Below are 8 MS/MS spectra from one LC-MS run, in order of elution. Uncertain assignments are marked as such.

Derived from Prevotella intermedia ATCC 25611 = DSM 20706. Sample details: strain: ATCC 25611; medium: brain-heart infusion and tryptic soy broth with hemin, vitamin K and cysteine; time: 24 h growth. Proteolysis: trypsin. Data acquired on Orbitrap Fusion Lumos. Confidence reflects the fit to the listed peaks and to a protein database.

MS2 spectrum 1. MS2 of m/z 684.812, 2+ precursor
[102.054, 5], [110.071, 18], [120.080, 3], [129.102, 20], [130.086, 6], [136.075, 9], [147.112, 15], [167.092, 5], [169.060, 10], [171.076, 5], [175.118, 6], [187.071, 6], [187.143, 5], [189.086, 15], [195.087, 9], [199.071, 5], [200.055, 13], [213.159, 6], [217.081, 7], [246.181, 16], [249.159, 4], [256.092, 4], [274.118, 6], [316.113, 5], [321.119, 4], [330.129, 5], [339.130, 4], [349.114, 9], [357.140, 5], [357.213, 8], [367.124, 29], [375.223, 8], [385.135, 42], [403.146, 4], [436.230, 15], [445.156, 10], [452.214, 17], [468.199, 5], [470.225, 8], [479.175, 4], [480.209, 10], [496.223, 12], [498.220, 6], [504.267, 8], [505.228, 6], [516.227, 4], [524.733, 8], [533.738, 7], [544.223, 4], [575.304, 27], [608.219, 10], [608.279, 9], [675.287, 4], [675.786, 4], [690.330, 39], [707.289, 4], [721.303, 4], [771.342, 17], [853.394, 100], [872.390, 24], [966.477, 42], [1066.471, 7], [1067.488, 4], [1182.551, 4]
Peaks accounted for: y1 +K 147.11; y2 +V 246.18; y3 +E 375.22; y4 +E 504.27; y5 +A 575.30; y6 +D 690.33; y7 +Y 853.39; y8 +I 966.48; y10 +ST(fo) 1182.55; b2 +EG 187.07; b4 +ST(fo) 403.15; b5 +I 516.23; y1-H2O 129.10; y1-NH3 130.09; y3-H2O 357.21; b2-H2O 169.06; b3-H2O 256.09; b4-H2O 385.14; b5-H2O 498.22; a1 102.05; internal ST(fo)-CO 189.09; internal ST(fo)-H2O 199.07; internal ST(fo) 217.08; internal DAE 316.11; internal AEE 330.13; internal DAEE 445.16; internal YDAE 479.18; imm Y 136.08
Best candidate: EGST(fo)IYDAEEVK
Confidence in the match: highly likely, 85%
Not ruled out: something else (less likely, 15%)
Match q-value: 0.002; Protein: Hemin-binding protein (CUC04_06160, A0A2G9IGV6); Observed mass: 1367.609 Da

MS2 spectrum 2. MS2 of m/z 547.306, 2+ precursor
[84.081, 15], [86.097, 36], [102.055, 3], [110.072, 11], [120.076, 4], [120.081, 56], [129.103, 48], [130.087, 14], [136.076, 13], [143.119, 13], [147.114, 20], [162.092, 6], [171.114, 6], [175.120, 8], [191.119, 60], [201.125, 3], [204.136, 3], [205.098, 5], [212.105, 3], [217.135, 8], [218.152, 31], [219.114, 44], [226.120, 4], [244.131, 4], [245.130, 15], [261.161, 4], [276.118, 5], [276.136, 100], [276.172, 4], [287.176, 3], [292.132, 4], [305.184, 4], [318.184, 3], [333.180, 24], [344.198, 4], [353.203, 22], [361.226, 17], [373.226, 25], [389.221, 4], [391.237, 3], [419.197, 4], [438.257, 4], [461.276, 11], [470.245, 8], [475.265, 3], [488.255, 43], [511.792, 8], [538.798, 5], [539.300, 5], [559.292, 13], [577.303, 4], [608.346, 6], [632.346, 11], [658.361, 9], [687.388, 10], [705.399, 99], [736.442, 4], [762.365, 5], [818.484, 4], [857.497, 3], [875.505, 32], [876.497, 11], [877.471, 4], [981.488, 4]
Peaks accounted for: y1 +K 147.11; y2 +A 218.15; y3 +N(deam) 333.18; y4 +K 461.28; y5 +F 608.35; y6 +P 705.40; y6^2 353.20; y7 +L 818.48; y8 +G 875.51; y8^2 438.26; y9^2 +F 511.79; b2 +AF 219.11; b3 +G 276.14; b4 +L 389.22; y1-H2O 129.10; y1-NH3 130.09; y2-NH3 201.13; a2 191.12; a4 361.23; precursor-NH3^2 538.80; internal GL-CO 143.12; internal GL 171.11; internal FG 205.10; internal PF-CO 217.14; internal KN(deam) 244.13; internal PF 245.13; internal FK 276.17; internal FGL 318.18; internal PFK 373.23; internal PFKN(deam) 488.26; internal PFKN(deam)A 559.29; imm K-NH3 84.08; imm L/I 86.10; imm F 120.08; precursor-NH3^2 13C 539.30
Best candidate: AFGLPFKN(deam)AK
Confidence in the match: almost certain, 99%
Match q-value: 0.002; Protein: Large ribosomal subunit protein uL5 (rplE, A0A0H5B2S4); Observed mass: 1092.597 Da

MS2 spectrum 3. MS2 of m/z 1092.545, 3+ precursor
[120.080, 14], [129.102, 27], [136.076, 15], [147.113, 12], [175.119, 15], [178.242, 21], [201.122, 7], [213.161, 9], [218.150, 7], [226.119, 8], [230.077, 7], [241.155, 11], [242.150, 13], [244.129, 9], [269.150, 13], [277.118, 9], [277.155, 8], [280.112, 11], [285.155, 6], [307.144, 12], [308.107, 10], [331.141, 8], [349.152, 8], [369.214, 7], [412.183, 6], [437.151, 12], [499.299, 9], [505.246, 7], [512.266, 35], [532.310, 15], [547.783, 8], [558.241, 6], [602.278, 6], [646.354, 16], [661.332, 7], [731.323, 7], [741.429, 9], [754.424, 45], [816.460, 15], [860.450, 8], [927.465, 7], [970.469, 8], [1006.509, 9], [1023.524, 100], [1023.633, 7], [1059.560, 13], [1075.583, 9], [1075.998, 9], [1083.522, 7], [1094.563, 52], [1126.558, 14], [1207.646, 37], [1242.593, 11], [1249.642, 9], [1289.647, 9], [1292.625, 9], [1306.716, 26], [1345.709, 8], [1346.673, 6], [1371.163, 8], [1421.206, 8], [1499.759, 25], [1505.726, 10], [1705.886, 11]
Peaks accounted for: y1 +R 175.12; y6 754.42; y9 +PGN(deam) 1023.52; y9^2 512.27; y10 +A 1094.56; y10^2 547.78; y11 +I 1207.65; y12 +V 1306.72; b3 +GDG 230.08; internal SI 201.12; internal IV 213.16; internal APG 226.12; internal YI 277.16; imm F 120.08; imm Y 136.08
Best candidate: GDGFSIEGSTNIEKNGSYIVIAPGN(deam)HELTVR
Confidence in the match: about even, 60%
Not ruled out: something else (about even, 40%)
Observed mass: 3274.613 Da

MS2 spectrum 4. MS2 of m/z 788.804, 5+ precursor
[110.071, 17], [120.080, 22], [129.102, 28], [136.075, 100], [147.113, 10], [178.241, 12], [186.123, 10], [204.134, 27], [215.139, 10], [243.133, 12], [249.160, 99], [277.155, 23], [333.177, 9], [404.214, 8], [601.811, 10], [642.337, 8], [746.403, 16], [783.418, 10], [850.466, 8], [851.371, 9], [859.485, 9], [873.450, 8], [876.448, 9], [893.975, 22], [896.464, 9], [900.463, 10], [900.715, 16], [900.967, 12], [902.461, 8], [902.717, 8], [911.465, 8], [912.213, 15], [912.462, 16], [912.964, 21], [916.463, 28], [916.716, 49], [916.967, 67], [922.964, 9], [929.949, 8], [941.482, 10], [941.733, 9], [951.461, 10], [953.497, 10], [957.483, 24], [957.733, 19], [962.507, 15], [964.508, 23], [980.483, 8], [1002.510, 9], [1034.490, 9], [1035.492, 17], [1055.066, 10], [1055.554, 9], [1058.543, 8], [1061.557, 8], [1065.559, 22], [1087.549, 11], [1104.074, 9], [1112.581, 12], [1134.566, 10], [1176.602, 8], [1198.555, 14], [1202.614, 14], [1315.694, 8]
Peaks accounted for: y1 +K 147.11; y2 +G 204.13; y3 +E 333.18; y4 +A 404.21; y8 850.47; y9 +N 964.51; y10 +T 1065.56; y11 +H 1202.61; y11^2 601.81; y12 +L 1315.69; y16^2 893.98; y17^2 +H 962.51; y19^2 +GK 1055.07; y21^2 +EN 1176.60; y24^3 +AYI 900.46; b2 +LY 277.16; b8 980.48; y1-H2O 129.10; y2-H2O 186.12; y17-H2O^2 953.50; a2 249.16; internal IE-CO 215.14; internal IE 243.13; imm H 110.07; imm F 120.08; imm Y 136.08
Best candidate: LYGDFLRDM(ox)IAYIENGKHPNLFLHTNGLLYAEGK isolated at M+1
Confidence in the match: more likely than not, 80%
Not ruled out: LYGDFLRDM(ox)IAYIEN(deam)GKHPNLFLHTNGLLYAEGK (less likely, 10%)
The 1 Da shift has two readings: isotope or deamidation.
Observed mass: 3938.984 Da (M+1 peak)

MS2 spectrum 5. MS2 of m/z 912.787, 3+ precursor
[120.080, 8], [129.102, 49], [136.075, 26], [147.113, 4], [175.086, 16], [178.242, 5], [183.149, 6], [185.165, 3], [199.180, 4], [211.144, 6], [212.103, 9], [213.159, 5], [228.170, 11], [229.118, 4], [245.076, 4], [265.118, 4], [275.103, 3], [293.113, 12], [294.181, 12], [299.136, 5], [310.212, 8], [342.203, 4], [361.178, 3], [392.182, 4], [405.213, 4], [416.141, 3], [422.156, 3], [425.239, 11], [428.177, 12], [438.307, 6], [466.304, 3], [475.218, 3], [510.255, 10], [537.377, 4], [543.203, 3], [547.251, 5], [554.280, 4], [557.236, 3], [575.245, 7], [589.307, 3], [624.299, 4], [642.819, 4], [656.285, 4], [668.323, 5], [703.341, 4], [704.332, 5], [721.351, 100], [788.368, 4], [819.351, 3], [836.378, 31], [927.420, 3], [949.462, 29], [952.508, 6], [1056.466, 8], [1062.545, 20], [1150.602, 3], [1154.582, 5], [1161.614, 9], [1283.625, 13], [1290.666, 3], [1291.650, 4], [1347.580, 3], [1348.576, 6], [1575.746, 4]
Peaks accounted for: y1 +K 147.11; y2 +F 294.18; y4 +SE 510.26; y5 +N 624.30; y6 +P 721.35; y6^2 361.18; y7 +D 836.38; y8 +L 949.46; y9 +L 1062.55; y10 +V 1161.61; y11 +E 1290.67; b2 +VK 228.17; b4 +PL 438.31; b5 +V 537.38; b9 952.51; b10 +W(ox) 1154.58; b11 +E 1283.63; b13^2 +YE 788.37; y1-H2O 129.10; y3-H2O 405.21; y6-H2O 703.34; y7-NH3 819.35; b2-NH3 211.14; internal LV-CO 185.17; internal PN 212.10; internal LV 213.16; internal EV 229.12; internal DE 245.08; internal EY-CO 265.12; internal EY-H2O 275.10; internal EY 293.11; internal PNS 299.14; internal PLV 310.21; internal EVL 342.20; internal YEV 392.18; internal DENG 416.14; internal EYE 422.16; internal PLVD 425.24; internal PNSE 428.18; internal PLVDE 554.28; internal PNSEF 575.25; internal PLVDEN 668.32; imm F 120.08; imm Y 136.08
Best candidate: VKPLVDENGW(ox)EYEVLLDPNSEFK
Confidence in the match: highly likely, 90%
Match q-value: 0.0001; Observed mass: 2735.339 Da

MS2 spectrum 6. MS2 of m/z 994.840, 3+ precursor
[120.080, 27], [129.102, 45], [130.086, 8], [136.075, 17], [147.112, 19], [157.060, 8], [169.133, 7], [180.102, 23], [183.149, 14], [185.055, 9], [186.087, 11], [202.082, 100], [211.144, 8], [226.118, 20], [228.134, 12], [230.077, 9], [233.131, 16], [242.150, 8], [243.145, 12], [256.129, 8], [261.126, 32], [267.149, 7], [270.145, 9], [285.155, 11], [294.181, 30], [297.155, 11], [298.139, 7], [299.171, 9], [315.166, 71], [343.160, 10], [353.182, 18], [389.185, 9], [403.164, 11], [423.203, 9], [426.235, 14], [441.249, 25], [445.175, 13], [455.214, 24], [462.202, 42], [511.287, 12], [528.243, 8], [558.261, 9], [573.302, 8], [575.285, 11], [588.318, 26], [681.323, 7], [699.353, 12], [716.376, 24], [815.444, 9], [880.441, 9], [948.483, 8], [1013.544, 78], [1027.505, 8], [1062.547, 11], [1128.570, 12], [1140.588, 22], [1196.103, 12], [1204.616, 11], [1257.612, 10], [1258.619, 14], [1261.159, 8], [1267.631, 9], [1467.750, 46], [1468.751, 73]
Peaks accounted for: y1 +K 147.11; y2 +F 294.18; y3 +F 441.25; y4 +F 588.32; y5 +Q 716.38; y6 +V 815.44; y8 +PT 1013.54; y9 +D 1128.57; y10 +E 1257.61; y12 +PI 1467.75; y16^2 948.48; y20^2 1140.59; y21^2 +Q 1204.62; y22^2 +L 1261.16; b2 +SN 202.08; b3 +L 315.17; b4 +M(ox) 462.20; b5 +L 575.29; y1-H2O 129.10; y1-NH3 130.09; y5-NH3 699.35; y21-NH3^2 1196.10; b2-NH3 185.06; b3-H2O 297.16; b3-NH3 298.14; b4-NH3 445.18; b5-CH4SO 511.29; b5-NH3 558.26; internal PI-CO 183.15; internal QG 186.09; internal PI 211.14; internal NL 228.13; internal LM(ox)-CO 233.13; internal LQ 242.15; internal NK 243.15; internal LM(ox) 261.13; internal QGV 285.16; internal LQG 299.17; internal M(ox)LQ 389.19; internal QFF 423.20; internal PTVQ 426.24; internal PIED 455.21; internal PTVQF 573.30; imm F 120.08; y10 13C 1258.62; y12 13C 1468.75
Best candidate: SNLM(ox)LQGVIDN(deam)ANKPIEDPTVQFFFK
Confidence in the match: about even, 45%
Not ruled out: SNLM(ox)LQGVIDNAN(deam)KPIEDPTVQFFFK (about even, 40%); something else (less likely, 15%)
The peaks do not settle the modification site.
Observed mass: 2981.498 Da

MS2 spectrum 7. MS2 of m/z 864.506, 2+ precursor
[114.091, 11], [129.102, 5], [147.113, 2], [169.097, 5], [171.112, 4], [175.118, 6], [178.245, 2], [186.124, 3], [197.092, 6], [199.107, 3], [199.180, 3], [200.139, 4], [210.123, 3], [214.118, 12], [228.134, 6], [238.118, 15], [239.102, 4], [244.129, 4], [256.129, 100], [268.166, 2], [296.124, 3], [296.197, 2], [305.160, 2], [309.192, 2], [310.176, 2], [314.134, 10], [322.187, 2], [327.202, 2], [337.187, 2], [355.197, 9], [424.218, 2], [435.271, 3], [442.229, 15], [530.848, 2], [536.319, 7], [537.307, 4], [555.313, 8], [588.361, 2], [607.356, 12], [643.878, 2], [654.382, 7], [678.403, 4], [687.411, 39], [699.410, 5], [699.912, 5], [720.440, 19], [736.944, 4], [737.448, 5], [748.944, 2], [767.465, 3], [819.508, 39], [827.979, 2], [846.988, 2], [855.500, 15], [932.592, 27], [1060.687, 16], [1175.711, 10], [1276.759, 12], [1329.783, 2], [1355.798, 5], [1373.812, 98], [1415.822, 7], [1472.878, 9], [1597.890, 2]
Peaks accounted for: y1 +R 175.12; y2 +F 322.19; y3 +I 435.27; y4 +T 536.32; y5 +A 607.36; y6 +L 720.44; y7 +V 819.51; y8 +I 932.59; y9 +K 1060.69; y9^2 530.85; y10 +D 1175.71; y10^2 588.36; y11 +T 1276.76; y12 +P 1373.81; y12^2 687.41; y13 +V 1472.88; y13^2 736.94; b2 +(ac)-VN 256.13; b3 +V 355.20; y2-NH3 305.16; y12-H2O 1355.80; y12-H2O^2 678.40; b2-H2O 238.12; b2-NH3 239.10; b3-H2O 337.19; a1 114.09; a2 228.13; a3 327.20; precursor-H2O^2 855.50; internal PT-CO 171.11; internal NV-CO 186.12; internal PT 199.11; internal NV 214.12; internal DK 244.13; internal PTD-H2O 296.12; internal PTD 314.13; internal PTDK 442.23; internal PTDKI 555.31; internal PTDKIV 654.38; y13^2 13C 737.45
Best candidate: (ac)-VNVPTDKIVLATIFR
Confidence in the match: highly likely, 85%
Not ruled out: something else (less likely, 15%)
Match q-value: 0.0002; Observed mass: 1726.997 Da

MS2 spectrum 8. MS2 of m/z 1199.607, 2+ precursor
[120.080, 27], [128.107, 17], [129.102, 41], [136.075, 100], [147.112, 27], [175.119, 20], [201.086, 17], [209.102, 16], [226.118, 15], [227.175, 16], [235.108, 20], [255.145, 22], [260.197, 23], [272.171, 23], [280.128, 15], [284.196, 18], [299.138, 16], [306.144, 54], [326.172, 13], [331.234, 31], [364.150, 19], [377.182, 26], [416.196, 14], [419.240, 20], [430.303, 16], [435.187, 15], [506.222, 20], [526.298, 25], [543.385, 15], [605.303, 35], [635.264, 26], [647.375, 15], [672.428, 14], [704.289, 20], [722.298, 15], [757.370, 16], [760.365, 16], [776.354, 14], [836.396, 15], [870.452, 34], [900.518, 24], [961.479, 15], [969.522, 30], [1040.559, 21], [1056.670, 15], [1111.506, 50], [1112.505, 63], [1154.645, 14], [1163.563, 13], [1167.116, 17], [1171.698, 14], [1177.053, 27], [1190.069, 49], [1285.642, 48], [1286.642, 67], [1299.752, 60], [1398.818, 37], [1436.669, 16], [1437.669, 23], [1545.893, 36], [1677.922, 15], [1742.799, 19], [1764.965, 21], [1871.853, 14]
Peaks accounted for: y1 +K 147.11; y2 +L 260.20; y3 +A 331.23; y4 +V 430.30; y5 +L 543.39; y6 +E 672.43; y9 +KLE(me) 1056.67; y10 +D 1171.70; y12 +GA 1299.75; y13 +V 1398.82; y14 +F 1545.89; b3 +AAY 306.14; b4 +A 377.18; b5 +E 506.22; b6 +E 635.26; b7 +S 722.30; y1-H2O 129.10; b7-H2O 704.29; internal LVA 284.20; internal YAE 364.15; internal AYAE 435.19; imm F 120.08; imm Y 136.08
Best candidate: AAYAEESMFVGADKLE(me)ELVALK
Confidence in the match: highly likely, 85%
Not ruled out: something else (less likely, 15%)
Observed mass: 2397.199 Da